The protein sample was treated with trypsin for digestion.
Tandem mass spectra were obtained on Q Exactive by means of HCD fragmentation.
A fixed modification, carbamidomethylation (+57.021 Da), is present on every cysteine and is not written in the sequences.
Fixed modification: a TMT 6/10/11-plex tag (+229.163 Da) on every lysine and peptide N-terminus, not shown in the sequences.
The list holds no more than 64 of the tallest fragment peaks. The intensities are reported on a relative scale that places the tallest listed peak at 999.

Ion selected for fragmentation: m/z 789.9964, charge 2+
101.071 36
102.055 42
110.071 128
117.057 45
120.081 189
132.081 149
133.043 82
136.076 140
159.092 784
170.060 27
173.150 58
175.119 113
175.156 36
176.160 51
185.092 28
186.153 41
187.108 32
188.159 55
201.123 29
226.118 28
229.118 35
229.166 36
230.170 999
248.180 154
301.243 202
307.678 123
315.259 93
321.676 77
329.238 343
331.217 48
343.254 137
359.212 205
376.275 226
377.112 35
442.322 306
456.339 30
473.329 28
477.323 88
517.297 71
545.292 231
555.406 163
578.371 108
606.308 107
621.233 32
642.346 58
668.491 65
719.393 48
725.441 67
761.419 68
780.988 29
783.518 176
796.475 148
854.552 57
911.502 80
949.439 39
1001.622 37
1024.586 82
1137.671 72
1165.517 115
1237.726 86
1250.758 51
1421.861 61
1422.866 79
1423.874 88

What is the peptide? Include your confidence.
VLILDAFTTK [99%]

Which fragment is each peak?
  120.081 Imm-F
  230.170 intact tag
  301.243 a1
  329.238 b1
  376.275 y1
  442.322 b2
  477.323 y2
  555.406 b3
  578.371 y3
  668.491 b4
  725.441 y4
  780.988 precursor-H2O^2
  783.518 b5
  796.475 y5
  854.552 b6
  911.502 y6
  1001.622 b7
  1024.586 y7
  1137.671 y8
  1250.758 y9

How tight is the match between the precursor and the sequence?
The error is -1.0 ppm relative to the theoretical m/z of 789.9972.

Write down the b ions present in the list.
b1, b2, b3, b4, b5, b6 and b7.